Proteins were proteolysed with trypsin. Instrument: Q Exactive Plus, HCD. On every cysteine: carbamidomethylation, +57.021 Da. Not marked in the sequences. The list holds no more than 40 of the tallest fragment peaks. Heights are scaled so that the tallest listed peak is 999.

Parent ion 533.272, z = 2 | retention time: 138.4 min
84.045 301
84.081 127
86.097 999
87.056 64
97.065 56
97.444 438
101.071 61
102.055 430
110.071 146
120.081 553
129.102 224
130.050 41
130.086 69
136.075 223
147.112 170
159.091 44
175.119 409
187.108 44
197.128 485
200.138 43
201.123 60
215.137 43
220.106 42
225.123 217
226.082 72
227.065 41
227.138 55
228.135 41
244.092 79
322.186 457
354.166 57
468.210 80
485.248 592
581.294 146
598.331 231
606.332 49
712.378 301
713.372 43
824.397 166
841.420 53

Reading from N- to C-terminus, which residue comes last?
The residue is arginine (R).

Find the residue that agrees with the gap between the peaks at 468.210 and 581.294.
The peaks are 113.084 apart, matching leucine or isoleucine (L/I) with residue mass 113.084.

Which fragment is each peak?
y1+ 175.119, y2+ 322.186, y3+ 485.248, y4+ 598.331, y5+ 712.378, y6+ 841.420, b2+ 225.123, b3+ 354.166, b4+ 468.210, b5+ 581.294, y6-NH3+ 824.397, a1+ 84.045, a2+ 197.128, internal NL-CO 200.138, internal EN-H2O 226.082, internal NL 228.135, internal EN 244.092, imm L/I 86.097, imm N 87.056, imm Q 101.071, imm E 102.055, imm F 120.081, imm Y 136.075

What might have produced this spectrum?
[Gln->pyro-Glu]-QLENLYFR (99%)

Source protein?
FERM domain-containing protein 4A (Frmd4a, Q8BIE6), residues 244 to 251; the same sequence is also encoded elsewhere (other genes: 1).

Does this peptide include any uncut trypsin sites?
Missed cleavages: none.

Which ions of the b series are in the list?
b2, b3, b4 and b5.